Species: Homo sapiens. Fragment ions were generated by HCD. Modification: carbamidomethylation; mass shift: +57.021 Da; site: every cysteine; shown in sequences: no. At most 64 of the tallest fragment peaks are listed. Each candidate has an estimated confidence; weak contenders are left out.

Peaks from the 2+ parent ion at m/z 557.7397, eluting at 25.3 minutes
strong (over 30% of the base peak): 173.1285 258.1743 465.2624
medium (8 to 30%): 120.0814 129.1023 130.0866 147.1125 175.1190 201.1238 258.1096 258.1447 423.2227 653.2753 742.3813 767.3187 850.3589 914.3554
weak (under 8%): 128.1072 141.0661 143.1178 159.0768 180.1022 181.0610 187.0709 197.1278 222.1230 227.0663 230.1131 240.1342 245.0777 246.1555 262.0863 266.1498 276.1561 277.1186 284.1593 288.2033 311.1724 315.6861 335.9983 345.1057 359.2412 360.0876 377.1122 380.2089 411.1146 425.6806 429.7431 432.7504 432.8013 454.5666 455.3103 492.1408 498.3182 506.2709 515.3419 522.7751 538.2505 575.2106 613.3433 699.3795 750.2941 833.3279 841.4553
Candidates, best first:
1) SLM[Oxidation]NDDFEK: 99%
PTMs: oxidation on M3
Elemental formula: C46H71N11O19S
Monoisotopic mass: 1113.4648 Da
Mass error: +0.0 ppm
Intensity explained: 57%
Protein: Protein kinase C and casein kinase substrate in neurons protein 2 (PACSIN2, Q9UNF0)
Location: 103-111
Organism: Homo sapiens
Neutral mass: 1113.465 Da
Stretches of unproven order: S1-L2
Peak labels: 173.1285 is a2, 850.3589 is y7-CH4SO, 767.3187 is y6, 147.1125 is y1, 129.1023 is y1-H2O, 423.2227 is y3, 914.3554 is y7, 201.1238 is b2, 258.1447 is y2-H2O, 130.0866 is y1-NH3, 120.0814 is imm. F, 653.2753 is y5, 538.2505 is y4, 276.1561 is y2, 345.1057 is int NDD, 377.1122 is int M[Oxidation]ND, 492.1408 is int M[Oxidation]NDD, 262.0863 is int M[Oxidation]N, 750.2941 is y6-NH3, 277.1186 is int FE, 284.1593 is b3-CH4SO